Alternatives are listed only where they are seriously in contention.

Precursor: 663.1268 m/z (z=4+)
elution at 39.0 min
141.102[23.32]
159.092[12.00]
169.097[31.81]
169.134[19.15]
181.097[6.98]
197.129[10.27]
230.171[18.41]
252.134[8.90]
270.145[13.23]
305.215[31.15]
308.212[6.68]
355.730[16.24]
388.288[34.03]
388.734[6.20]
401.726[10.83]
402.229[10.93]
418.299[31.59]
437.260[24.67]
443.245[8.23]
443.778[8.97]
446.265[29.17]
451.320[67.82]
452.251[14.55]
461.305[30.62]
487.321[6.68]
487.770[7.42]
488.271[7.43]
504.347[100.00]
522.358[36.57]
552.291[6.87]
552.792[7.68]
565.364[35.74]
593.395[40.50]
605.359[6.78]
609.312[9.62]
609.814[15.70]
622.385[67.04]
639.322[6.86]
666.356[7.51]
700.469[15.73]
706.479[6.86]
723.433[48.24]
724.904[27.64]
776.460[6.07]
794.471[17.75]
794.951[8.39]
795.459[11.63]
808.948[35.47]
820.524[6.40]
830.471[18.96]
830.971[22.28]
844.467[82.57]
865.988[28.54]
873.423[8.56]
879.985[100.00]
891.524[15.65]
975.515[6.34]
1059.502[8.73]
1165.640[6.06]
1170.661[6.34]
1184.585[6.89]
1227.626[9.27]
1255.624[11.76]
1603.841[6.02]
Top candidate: AK(tmtpro)PVWYAGRDPAAAPATGNK(tmtpro)
ID confidence: 0.99
PTMs: a TMTpro tag on K2 and a TMTpro tag on K20; Theoretical neutral mass: 2648.4684 Da; Bonds covered: 12 of 19; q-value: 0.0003; From protein: 2-oxoglutarate dehydrogenase complex component E1 (Ogdh, Q60597); Position in protein: 980-999; Species: Mus musculus; Observed mass: 2648.478 Da; Residues whose order the peaks leave open: A1-K2, P3-V4, Y6-D10, P11-A12
Peak assignments:
y1 451.32
y2 565.36
y3 622.39
y4 723.43
y5 794.47
y6 891.52
y6^2+ 446.27
y16^2+ 975.52
b2 504.35
b4 700.47
b5^2+ 443.78
b10^2+ 724.90
b12^2+ 808.95
b13^2+ 844.47
b14^2+ 879.99
y3-17 605.36
y5-18 776.46
y5-18^2+ 388.73
y6-18^2+ 437.26
b2-17 487.32
int(PA-28) 141.10
int(PA) 169.10
int(PV-28) 169.13
int(PV) 197.13
int(PAT-18) 252.13
int(PAT) 270.15
immonium W 159.09
cleaved tag 305.22

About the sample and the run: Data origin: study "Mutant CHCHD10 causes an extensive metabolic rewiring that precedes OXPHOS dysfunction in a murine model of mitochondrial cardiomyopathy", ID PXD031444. Sampled organism(s): Mus musculus. Sample conditions: material: heart. The peptides result from digestion with trypsin. MS instrument: Orbitrap Fusion Lumos | fragmentation: HCD.